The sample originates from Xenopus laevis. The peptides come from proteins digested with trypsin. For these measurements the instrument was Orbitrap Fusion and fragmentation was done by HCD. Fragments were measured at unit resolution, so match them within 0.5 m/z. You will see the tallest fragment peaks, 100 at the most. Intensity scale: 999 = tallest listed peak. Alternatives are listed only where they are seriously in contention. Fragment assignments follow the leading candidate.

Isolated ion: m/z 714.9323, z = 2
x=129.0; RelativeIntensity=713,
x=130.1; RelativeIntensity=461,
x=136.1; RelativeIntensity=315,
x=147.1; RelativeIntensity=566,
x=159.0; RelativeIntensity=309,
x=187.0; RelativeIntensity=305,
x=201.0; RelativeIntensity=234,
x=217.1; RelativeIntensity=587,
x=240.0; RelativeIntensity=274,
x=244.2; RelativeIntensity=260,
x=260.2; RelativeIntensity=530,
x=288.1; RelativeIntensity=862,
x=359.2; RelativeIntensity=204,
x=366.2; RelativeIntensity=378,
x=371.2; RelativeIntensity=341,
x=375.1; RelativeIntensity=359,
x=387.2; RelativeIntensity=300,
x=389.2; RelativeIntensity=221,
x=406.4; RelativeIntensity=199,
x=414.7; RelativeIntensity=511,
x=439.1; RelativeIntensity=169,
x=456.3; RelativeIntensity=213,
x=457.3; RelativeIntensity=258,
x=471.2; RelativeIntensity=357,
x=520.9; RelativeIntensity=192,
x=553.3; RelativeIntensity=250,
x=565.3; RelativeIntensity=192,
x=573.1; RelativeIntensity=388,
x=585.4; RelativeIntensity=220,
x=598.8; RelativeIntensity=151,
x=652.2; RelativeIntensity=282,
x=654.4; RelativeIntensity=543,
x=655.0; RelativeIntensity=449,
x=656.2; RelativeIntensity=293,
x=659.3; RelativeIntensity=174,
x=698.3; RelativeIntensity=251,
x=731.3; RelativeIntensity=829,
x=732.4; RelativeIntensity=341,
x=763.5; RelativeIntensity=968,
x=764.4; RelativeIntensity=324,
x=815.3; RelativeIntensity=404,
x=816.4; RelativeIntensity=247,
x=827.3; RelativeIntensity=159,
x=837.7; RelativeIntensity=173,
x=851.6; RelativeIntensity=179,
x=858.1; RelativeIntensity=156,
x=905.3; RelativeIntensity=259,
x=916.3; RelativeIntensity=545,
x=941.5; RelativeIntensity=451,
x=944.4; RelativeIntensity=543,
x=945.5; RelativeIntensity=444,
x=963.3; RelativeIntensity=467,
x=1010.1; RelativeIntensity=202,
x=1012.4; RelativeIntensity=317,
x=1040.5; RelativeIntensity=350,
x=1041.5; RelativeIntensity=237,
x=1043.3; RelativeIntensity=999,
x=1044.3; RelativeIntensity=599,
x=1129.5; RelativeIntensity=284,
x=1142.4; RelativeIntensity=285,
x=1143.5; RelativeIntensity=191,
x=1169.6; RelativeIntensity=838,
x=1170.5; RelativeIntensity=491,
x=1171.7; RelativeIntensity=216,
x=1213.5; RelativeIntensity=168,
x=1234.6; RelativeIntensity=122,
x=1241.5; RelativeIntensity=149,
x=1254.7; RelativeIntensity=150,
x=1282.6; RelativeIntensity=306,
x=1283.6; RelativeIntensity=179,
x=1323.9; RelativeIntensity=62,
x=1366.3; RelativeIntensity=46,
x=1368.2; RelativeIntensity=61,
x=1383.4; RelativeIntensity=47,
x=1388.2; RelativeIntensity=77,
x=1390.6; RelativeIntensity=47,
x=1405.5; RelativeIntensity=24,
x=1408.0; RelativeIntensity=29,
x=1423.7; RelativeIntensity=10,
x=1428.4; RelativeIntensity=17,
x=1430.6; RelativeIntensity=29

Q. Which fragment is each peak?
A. y1 = 147.1; y2 = 260.2; y3 = 389.2; y6 = 698.3; b2 = 244.2; b4 = 456.3; b6 = 731.3; b6^2 = 366.2; b7^2 = 414.7; b8 = 941.5; b9 = 1040.5; b9^2 = 520.9; b10 = 1169.6; b11 = 1282.6; b4-NH3 = 439.1; b5-H2O = 585.4; a1 = 129.0; b8^2 or y4-NH3 = 471.2; y11-H2O or a11 = 1254.7; b6 13C = 732.4; b9 13C = 1041.5; b10 13C = 1170.5; b11 13C = 1283.6

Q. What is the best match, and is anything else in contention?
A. RSLVFQPLVELK (99%)

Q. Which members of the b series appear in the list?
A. b2, b4, b6, b7, b8, b9, b10 and b11.

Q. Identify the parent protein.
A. ATP-dependent 6-phosphofructokinase (pfkm.S, Q6DD69), residues 744 to 755; the same sequence is also encoded elsewhere (other genes: 3).

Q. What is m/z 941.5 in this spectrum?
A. m/z 941.5 is assigned as b8, that is, the first 8 residues (RSLVFQPL), charge 1+.